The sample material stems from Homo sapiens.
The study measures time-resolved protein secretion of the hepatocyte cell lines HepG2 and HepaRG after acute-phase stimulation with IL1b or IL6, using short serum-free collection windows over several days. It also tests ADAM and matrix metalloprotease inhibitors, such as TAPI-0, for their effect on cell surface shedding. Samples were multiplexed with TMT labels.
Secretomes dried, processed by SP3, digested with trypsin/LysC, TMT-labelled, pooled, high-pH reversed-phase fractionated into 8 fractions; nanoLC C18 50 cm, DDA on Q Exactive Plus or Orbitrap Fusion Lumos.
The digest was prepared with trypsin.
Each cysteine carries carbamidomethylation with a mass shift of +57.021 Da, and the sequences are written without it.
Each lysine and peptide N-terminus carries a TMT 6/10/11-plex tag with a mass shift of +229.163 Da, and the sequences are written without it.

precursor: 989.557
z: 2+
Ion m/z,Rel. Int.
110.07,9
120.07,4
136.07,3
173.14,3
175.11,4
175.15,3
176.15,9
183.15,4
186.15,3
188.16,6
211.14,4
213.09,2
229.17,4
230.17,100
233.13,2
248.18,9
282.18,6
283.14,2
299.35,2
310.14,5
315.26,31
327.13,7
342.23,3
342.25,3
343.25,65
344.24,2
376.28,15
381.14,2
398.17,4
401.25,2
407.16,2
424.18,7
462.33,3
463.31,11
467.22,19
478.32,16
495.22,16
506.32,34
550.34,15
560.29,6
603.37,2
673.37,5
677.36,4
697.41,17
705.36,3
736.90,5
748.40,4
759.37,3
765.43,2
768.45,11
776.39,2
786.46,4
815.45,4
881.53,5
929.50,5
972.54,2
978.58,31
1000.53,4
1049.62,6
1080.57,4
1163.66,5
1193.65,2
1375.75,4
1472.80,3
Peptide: LYPPDNAPLAFSSK, probability 0.99
Modified residues: only the fixed ones; Explained intensity: 77%; Protein: Isoform 2 of Splicing regulatory glutamine/lysine-rich protein 1 (SREK1, Q8WXA9-2); Position in protein: 50-63; Protein's organism: Homo sapiens; Precursor neutral mass: 1977.099 Da
Interpreted peaks:
* 211.14 = int. PL
* 213.09 = int. PD
* 230.17 = whole tag
* 282.18 = int. APL
* 283.14 = int. NAP
* 310.14 = int. PPD
* 315.26 = a(1)
* 327.13 = int. PDN
* 343.25 = b(1)
* 376.28 = y(1)
* 398.17 = int. PDNA
* 424.18 = int. PPDN
* 463.31 = y(2)
* 478.32 = a(2)
* 495.22 = int. PPDNA
* 506.32 = b(2)
* 550.34 = y(3)
* 603.37 = b(3)
* 697.41 = y(4)
* 736.90 = y(12)++
* 768.45 = y(5)
* 815.45 = b(5)
* 881.53 = y(6)
* 929.50 = b(6)
* 972.54 = a(7)
* 978.58 = y(7)
* 1000.53 = b(7)
* 1049.62 = y(8)
* 1163.66 = y(9)
* 1193.65 = b(9)-NH3
* 1375.75 = y(11)
* 1472.80 = y(12)